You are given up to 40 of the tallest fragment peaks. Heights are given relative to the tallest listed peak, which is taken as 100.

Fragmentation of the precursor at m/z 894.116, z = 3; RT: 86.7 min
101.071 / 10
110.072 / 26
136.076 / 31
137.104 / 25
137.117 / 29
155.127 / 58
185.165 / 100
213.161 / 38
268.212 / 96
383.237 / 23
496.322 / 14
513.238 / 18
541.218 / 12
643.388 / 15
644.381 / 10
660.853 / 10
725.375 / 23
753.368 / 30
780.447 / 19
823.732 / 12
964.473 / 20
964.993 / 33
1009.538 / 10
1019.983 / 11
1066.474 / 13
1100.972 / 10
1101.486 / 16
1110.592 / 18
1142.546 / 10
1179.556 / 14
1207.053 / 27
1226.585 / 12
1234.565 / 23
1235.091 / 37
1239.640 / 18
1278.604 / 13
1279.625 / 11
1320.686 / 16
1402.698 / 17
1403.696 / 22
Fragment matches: 155.127 [y1+ +K[+8.0142]], 268.212 [y2+ +I], 383.237 [y3+ +D], 496.322 [y4+ +I], 643.388 [y5+ +F], 780.447 [y6+ +H], 1009.538 [y8+ +TQ], 1110.592 [y9+ +T], 1239.640 [y10+ +E], 1402.698 [y11+ +Y], 964.473 [y18++], 213.161 [b2+ +LV], 753.368 [b7+], 1179.556 [b13+], 1278.604 [b14+ +V], 1207.053 [b23++], 137.117 [y1-H2O+], 185.165 [a2+], 725.375 [a7+], 101.071 [imm(Q)], 110.072 [imm(H)], 136.076 [imm(Y)], 1403.696 [y11+ iso1]
Likeliest peptide: LVSGMQHPGSAGGVYETTQHFIDIK[+8.0142]
Certainty: 99%
Mods: a heavy SILAC label on K25; Chemical formula: C112[13C]6H182N30[15N]2O37S; Matched intensity: 71%; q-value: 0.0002; From protein: Protein ERGIC-53 (LMAN1, P49257); Species: Homo sapiens; Order not fixed by the main ion series: L1-V2, S3-H7, P8-G13, T18-Q19

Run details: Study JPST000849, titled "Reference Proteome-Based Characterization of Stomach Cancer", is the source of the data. This sample is of Homo sapiens origin. Sample details: strain: SNU-1; material: cells; health: stomach cancer; fraction: fraction 7. Digestion enzyme: trypsin. Precursors were fragmented using HCD; instrument: Q Exactive.